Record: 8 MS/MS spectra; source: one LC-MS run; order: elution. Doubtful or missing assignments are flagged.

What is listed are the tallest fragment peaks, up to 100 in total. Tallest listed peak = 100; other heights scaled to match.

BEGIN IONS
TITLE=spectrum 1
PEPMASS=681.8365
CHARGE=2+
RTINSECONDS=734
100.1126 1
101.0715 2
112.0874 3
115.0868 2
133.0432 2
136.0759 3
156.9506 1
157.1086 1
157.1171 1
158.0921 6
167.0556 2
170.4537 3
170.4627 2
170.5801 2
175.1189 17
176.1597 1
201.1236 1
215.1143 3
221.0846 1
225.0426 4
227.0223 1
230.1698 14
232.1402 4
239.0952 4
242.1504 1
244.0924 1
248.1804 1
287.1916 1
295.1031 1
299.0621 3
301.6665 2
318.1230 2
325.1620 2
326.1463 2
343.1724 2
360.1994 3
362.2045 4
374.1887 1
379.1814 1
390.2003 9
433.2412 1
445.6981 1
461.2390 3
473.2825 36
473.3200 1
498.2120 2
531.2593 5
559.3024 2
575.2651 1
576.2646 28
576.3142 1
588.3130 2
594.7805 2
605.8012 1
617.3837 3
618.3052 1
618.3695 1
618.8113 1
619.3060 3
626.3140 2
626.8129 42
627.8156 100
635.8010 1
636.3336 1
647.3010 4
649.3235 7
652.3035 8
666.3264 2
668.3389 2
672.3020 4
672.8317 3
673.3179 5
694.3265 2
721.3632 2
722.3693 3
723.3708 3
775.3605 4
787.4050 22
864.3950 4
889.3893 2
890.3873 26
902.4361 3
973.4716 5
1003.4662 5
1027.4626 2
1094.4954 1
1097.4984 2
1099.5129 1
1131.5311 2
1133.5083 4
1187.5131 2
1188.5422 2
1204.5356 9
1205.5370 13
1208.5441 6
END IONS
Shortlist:
1. [TMT6plex]-C[Carbamidomethyl]ADAQDLQGR, high, 99%
Modified residues: a TMT 6/10/11-plex tag on the N-terminus and carbamidomethylation on C1 | Source protein: N-acetyltransferase domain-containing protein (DQK91_16135, A0A6P1ZDE3) | Location: 40-49 | Organism: Oceanidesulfovibrio marinus | Precursor neutral mass: 1361.658 Da
Peak labels:
m/z 101.0715: imm. Q
m/z 112.0874: imm. R-17
m/z 133.0432: imm. C(cam)
m/z 157.1086: y1-18
m/z 158.0921: y1-17
m/z 175.1189: y1
m/z 215.1143: y2-17
m/z 230.1698: tag ion
m/z 232.1402: y2
m/z 343.1724: y3-17
m/z 360.1994: y3
m/z 362.2045: a1
m/z 390.2003: b1
m/z 433.2412: a2
m/z 461.2390: b2
m/z 473.2825: y4
m/z 576.2646: b3
m/z 588.3130: y5
m/z 619.3060: a4
m/z 647.3010: b4
m/z 672.8317: parent-18^2+
m/z 673.3179: parent-17^2+
m/z 775.3605: b5
m/z 787.4050: y7
m/z 890.3873: b6
m/z 902.4361: y8
m/z 973.4716: y9
m/z 1003.4662: b7
m/z 1131.5311: b8
m/z 1188.5422: b9

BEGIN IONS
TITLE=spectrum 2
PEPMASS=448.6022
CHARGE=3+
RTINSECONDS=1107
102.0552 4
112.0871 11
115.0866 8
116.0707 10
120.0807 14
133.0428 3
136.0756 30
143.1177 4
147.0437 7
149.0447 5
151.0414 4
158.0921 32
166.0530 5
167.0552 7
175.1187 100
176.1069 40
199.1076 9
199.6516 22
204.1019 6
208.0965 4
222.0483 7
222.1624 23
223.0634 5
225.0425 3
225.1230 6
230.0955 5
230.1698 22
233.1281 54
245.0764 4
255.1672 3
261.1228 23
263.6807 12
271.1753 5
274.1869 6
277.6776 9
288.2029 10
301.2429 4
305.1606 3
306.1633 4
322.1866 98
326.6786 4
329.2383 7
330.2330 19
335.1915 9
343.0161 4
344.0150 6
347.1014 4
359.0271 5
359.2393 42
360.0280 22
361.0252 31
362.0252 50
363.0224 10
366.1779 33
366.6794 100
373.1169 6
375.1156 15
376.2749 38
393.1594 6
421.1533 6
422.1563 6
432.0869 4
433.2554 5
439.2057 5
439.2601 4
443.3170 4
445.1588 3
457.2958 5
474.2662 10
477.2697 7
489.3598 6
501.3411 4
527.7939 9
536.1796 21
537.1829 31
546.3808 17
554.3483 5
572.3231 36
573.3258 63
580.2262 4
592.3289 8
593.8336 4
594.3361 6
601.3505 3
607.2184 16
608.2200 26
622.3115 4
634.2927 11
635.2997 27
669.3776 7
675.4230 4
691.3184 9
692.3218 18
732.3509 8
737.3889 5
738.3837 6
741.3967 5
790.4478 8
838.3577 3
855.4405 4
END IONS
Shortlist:
1. [TMT6plex]-VAGN[Deamidated]PDAIK[TMT6plex], low, 60%
Precursor neutral mass: 1342.785 Da
Peak labels:
m/z 230.1698: tag ion
m/z 301.2429: a1
m/z 329.2383: b1
m/z 376.2749: y1
m/z 457.2958: b3
m/z 489.3598: y2
m/z 572.3231: b4
m/z 669.3776: b5
m/z 675.4230: y4
m/z 855.4405: b7

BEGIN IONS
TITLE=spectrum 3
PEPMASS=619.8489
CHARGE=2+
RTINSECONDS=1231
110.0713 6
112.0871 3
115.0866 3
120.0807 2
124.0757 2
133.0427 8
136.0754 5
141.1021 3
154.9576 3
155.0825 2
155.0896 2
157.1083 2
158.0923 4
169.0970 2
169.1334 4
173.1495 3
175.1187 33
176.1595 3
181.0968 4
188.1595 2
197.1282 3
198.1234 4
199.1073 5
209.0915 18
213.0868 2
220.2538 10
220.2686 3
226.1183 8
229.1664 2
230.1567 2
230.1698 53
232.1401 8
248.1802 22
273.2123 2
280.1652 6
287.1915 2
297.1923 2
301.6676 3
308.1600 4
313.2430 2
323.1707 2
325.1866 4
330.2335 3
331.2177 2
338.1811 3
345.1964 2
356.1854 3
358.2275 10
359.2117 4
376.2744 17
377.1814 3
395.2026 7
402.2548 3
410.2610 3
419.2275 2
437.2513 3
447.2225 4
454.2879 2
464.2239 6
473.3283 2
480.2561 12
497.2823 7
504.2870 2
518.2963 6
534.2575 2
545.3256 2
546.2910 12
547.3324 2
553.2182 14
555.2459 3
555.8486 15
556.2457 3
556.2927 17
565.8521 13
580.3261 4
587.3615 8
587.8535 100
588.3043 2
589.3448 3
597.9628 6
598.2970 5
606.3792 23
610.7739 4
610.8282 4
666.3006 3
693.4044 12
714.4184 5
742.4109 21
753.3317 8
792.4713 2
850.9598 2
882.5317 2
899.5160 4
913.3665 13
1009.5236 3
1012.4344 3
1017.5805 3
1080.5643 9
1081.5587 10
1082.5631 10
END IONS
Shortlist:
1. [TMT6plex]-GC[Carbamidomethyl]VPVPPQR, high, 98%
Modified residues: a TMT 6/10/11-plex tag on the N-terminus and carbamidomethylation on C2 | Precursor neutral mass: 1237.683 Da
Peak labels:
m/z 112.0871: imm. R-17
m/z 133.0427: imm. C(cam)
m/z 157.1083: y1-18
m/z 158.0923: y1-17
m/z 175.1187: y1
m/z 230.1698: tag ion
m/z 287.1915: b1
m/z 419.2275: a2
m/z 447.2225: b2
m/z 480.2561: y4-17
m/z 497.2823: y4
m/z 518.2963: a3
m/z 546.2910: b3
m/z 693.4044: y6
m/z 714.4184: a5
m/z 742.4109: b5
m/z 792.4713: y7

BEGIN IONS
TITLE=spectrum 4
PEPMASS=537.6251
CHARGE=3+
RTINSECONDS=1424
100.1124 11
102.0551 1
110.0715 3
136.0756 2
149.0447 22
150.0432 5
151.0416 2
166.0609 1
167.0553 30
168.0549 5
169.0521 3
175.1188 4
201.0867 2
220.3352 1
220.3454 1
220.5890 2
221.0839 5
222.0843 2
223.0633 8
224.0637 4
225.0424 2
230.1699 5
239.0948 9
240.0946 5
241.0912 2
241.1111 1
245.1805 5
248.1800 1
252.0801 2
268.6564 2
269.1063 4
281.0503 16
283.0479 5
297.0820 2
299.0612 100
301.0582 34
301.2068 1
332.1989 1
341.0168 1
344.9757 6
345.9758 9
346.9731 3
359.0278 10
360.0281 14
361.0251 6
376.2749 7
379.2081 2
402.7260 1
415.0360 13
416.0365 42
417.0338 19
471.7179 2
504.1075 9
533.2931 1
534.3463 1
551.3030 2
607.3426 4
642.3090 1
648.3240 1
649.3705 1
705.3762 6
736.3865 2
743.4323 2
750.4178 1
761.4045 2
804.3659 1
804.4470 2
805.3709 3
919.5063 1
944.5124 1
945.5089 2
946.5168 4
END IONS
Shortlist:
1. [TMT6plex]-AYSPGVAEAC[Carbamidomethyl]K[TMT6plex], fairly high, 90%
Modified residues: a TMT 6/10/11-plex tag on the N-terminus, carbamidomethylation on C10 and a TMT 6/10/11-plex tag on K11 | Source protein: Malate dehydrogenase (DQK91_21620, A0A6P1ZBZ7) | Location: 38-48 | Organism: Oceanidesulfovibrio marinus | Precursor neutral mass: 1609.853 Da
Peak labels:
m/z 102.0551: imm. E
m/z 136.0756: imm. Y
m/z 230.1699: tag ion
m/z 268.6564: y2^2+
m/z 301.2068: b1
m/z 376.2749: y1
m/z 533.2931: b3-18
m/z 551.3030: b3
m/z 607.3426: y3
m/z 705.3762: b5
m/z 736.3865: y4
m/z 804.4470: b6
m/z 945.5089: y7-18

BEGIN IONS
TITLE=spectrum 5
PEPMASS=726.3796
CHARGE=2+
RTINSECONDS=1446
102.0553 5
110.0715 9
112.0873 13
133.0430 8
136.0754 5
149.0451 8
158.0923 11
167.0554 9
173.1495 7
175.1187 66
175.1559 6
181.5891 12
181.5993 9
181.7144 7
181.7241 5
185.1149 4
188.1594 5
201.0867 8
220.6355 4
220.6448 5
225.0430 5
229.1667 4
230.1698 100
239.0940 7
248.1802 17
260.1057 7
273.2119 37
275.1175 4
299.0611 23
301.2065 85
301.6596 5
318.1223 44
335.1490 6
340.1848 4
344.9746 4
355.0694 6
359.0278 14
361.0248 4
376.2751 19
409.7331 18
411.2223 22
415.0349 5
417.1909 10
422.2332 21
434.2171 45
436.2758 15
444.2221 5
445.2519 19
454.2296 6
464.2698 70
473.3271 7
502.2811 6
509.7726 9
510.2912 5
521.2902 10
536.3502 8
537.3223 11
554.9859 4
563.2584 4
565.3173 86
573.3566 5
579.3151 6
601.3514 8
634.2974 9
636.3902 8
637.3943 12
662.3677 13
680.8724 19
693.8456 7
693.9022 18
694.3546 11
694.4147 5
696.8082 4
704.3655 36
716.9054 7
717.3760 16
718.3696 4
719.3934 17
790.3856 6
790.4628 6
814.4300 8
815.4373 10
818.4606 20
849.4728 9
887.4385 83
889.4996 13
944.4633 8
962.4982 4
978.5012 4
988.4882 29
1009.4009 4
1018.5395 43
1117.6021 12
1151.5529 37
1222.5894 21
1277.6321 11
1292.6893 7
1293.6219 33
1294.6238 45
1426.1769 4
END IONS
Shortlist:
1. [TMT6plex]-AYTPGVAEVC[Carbamidomethyl]R, high, 99%
Modified residues: a TMT 6/10/11-plex tag on the N-terminus and carbamidomethylation on C10 | Precursor neutral mass: 1450.745 Da
Peak labels:
m/z 102.0553: imm. E
m/z 112.0873: imm. R-17
m/z 133.0430: imm. C(cam)
m/z 136.0754: imm. Y
m/z 158.0923: y1-17
m/z 175.1187: y1
m/z 201.0867: internal AE
m/z 230.1698: tag ion
m/z 260.1057: internal VC[Carbamidomethyl]
m/z 273.2119: a1
m/z 301.2065: b1
m/z 318.1223: y2-17
m/z 335.1490: y2
m/z 417.1909: y3-17
m/z 434.2171: y3
m/z 436.2758: a2
m/z 444.2221: y8^2+
m/z 454.2296: internal PGVAE
m/z 464.2698: b2
m/z 537.3223: a3
m/z 563.2584: y4
m/z 565.3173: b3
m/z 634.2974: y5
m/z 662.3677: b4
m/z 717.3760: parent-18^2+
m/z 719.3934: b5
m/z 790.3856: y7
m/z 790.4628: a6
m/z 818.4606: b6
m/z 887.4385: y8
m/z 889.4996: b7
m/z 988.4882: y9
m/z 1018.5395: b8
m/z 1117.6021: b9
m/z 1151.5529: y10
m/z 1277.6321: b10

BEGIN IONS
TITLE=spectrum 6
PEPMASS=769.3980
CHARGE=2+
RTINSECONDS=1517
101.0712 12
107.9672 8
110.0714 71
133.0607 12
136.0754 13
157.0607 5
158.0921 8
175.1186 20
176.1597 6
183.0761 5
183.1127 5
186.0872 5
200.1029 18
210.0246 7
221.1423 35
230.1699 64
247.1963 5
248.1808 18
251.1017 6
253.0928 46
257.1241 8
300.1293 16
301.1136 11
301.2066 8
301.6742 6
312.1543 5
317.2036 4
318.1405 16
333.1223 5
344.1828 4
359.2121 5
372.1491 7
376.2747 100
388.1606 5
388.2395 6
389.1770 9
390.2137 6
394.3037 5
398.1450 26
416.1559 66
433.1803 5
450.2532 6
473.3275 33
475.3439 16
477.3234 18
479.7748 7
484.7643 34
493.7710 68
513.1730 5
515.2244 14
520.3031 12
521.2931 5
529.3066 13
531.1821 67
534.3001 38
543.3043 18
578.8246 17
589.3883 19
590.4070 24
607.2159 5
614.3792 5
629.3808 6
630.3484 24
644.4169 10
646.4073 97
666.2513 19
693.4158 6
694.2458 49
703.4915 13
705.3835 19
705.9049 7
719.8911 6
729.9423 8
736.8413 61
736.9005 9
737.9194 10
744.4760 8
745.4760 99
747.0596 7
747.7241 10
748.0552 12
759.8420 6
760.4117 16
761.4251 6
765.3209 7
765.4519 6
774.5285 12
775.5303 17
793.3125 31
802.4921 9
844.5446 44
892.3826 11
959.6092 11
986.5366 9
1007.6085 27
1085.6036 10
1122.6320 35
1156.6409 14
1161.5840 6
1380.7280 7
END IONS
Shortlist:
1. DYHDYVVGNVK[TMT6plex], high, 99%
Modified residues: a TMT 6/10/11-plex tag on K11 | Precursor neutral mass: 1536.781 Da
Peak labels:
m/z 110.0714: imm. H
m/z 136.0754: imm. Y
m/z 230.1699: tag ion
m/z 251.1017: a2
m/z 253.0928: internal HD
m/z 376.2747: y1
m/z 388.1606: a3
m/z 398.1450: b3-18
m/z 416.1559: b3
m/z 475.3439: y2
m/z 513.1730: b4-18
m/z 515.2244: internal HDYV
m/z 531.1821: b4
m/z 589.3883: y3
m/z 629.3808: y4-17
m/z 630.3484: y9^2+
m/z 646.4073: y4
m/z 666.2513: a5
m/z 694.2458: b5
m/z 745.4760: y5
m/z 765.3209: a6
m/z 793.3125: b6
m/z 844.5446: y6
m/z 892.3826: b7
m/z 1007.6085: y7
m/z 1122.6320: y8

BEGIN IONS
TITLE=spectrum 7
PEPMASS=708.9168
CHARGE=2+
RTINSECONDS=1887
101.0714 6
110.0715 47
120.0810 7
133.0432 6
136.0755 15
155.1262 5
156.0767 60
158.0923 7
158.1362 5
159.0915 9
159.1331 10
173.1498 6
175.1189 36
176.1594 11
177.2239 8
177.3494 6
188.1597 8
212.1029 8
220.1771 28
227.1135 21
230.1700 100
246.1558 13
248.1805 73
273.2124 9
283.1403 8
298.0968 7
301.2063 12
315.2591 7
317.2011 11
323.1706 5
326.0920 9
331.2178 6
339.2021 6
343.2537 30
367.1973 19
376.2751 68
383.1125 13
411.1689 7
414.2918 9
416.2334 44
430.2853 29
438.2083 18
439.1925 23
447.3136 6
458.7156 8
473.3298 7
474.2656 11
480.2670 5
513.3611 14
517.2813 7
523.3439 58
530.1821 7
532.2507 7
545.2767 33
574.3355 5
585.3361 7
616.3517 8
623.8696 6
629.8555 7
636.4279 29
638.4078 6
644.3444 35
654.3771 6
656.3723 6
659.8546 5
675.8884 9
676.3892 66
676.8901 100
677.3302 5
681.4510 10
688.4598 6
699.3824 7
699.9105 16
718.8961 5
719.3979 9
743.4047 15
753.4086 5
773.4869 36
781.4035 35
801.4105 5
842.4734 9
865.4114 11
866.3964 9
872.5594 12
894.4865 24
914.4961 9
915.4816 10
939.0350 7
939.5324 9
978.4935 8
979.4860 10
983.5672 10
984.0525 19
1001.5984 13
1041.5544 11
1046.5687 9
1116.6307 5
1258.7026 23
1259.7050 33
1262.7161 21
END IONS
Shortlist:
1. [TMT6plex]-AN[Deamidated]EVHIFK[TMT6plex], high, 99%
Modified residues: a TMT 6/10/11-plex tag on the N-terminus, deamidation on N2 and a TMT 6/10/11-plex tag on K8 | Source protein: Adenylyl-sulfate reductase subunit alpha (DQK91_00230, A0A6P1ZPA3) | Location: 216-223 | Organism: Oceanidesulfovibrio marinus | Precursor neutral mass: 1415.819 Da
Peak labels:
m/z 110.0715: imm. H
m/z 120.0810: imm. F
m/z 230.1700: tag ion
m/z 273.2124: a1
m/z 301.2063: b1
m/z 376.2751: y1
m/z 416.2334: b2
m/z 517.2813: a3
m/z 523.3439: y2
m/z 545.2767: b3
m/z 616.3517: a4
m/z 636.4279: y3
m/z 644.3444: b4
m/z 699.9105: parent-18^2+
m/z 753.4086: a5
m/z 773.4869: y4
m/z 781.4035: b5
m/z 872.5594: y5
m/z 894.4865: b6
m/z 1001.5984: y6
m/z 1041.5544: b7
m/z 1116.6307: y7

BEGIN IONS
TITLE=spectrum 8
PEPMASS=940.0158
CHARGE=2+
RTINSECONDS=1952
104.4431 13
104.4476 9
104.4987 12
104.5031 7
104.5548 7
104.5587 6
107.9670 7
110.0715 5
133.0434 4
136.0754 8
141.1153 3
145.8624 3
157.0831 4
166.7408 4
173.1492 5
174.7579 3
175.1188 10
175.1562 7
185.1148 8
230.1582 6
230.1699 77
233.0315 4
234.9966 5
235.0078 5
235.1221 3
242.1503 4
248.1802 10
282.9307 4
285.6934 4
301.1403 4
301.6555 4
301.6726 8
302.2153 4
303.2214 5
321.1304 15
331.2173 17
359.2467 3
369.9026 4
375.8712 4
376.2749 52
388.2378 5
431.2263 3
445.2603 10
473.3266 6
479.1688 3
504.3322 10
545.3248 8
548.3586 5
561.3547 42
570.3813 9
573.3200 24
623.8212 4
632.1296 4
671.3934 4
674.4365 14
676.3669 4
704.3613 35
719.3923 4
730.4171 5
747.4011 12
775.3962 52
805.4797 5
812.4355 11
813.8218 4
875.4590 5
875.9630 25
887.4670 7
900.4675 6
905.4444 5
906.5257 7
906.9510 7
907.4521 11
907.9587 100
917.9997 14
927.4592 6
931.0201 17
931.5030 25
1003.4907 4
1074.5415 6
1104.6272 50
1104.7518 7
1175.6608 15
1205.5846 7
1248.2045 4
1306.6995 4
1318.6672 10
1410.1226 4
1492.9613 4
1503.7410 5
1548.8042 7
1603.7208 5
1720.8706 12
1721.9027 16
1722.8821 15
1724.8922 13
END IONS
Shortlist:
1. [TMT6plex]-TGGQMAPTTMIGQK[TMT6plex], high, 99%
Modified residues: a TMT 6/10/11-plex tag on the N-terminus and a TMT 6/10/11-plex tag on K14 | Source protein: 2-oxoglutarate oxidoreductase (DQK91_04190, A0A6P1ZN89) | Location: 133-146 | Organism: Oceanidesulfovibrio marinus | Precursor neutral mass: 1878.017 Da
Peak labels:
m/z 230.1699: tag ion
m/z 303.2214: a1
m/z 331.2173: b1
m/z 359.2467: y1-17
m/z 376.2749: y1
m/z 388.2378: b2
m/z 445.2603: b3
m/z 504.3322: y2
m/z 545.3248: a4
m/z 561.3547: y3
m/z 573.3200: b4
m/z 674.4365: y4
m/z 676.3669: a5
m/z 704.3613: b5
m/z 747.4011: a6
m/z 775.3962: b6
m/z 805.4797: y5
m/z 906.5257: y6
m/z 931.5030: parent-17^2+
m/z 1074.5415: b9
m/z 1104.6272: y8
m/z 1175.6608: y9
m/z 1205.5846: b10
m/z 1306.6995: y10
m/z 1318.6672: b11
m/z 1503.7410: b13
m/z 1548.8042: y13

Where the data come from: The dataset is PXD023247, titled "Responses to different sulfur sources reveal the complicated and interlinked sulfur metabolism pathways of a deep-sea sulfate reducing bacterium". This sample is of Oceanidesulfovibrio marinus origin. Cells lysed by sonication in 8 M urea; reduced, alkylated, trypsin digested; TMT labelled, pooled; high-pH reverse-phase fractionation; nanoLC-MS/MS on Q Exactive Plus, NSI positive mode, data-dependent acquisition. The sample: run type: fraction series; strain: CS1; material: cells. Digestion enzyme: trypsin. Acquired on Q Exactive Plus with HCD.